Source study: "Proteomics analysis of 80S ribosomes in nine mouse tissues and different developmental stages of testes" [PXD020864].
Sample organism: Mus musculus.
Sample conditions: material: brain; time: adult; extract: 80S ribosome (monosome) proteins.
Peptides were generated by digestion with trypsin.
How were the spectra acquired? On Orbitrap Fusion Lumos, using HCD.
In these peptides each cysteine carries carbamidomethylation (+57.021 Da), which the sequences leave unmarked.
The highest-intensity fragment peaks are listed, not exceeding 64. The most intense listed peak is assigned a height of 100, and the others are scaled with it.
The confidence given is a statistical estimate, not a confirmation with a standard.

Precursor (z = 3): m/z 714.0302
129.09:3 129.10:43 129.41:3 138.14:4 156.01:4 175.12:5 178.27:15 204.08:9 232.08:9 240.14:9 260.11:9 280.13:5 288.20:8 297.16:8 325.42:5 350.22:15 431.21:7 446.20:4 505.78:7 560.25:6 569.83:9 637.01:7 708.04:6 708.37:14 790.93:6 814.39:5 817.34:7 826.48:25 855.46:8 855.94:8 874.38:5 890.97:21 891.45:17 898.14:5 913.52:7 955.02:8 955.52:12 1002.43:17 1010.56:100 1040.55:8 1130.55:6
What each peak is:
- y9, 1010.56
- y7, 826.48
- y17^2, 890.97
- b10, 1002.43
- precursor-NH3^3, 708.37
- y18^2 M+1, 955.52
- y10^2, 569.83
- a2, 204.08
- b2, 232.08
- y16^2, 855.46
- y2, 288.20
- y18^2, 955.02
- internal PAQ, 297.16
- b4, 431.21
- b8, 817.34
- y8, 913.52
- y9^2, 505.78
- y18^3, 637.01
- y15^2, 790.93
- precursor-H2O^3, 708.04
- b5, 560.25
- b9, 874.38
- y1, 175.12
Rank 1: CAKAEAGEGQKPSPAQLELR 0.99
Modified residues: only the fixed ones
Theoretical neutral mass: 2139.0743 Da
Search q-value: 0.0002
Residues whose order the peaks leave open: C1-A2, A6-E8, P14-E18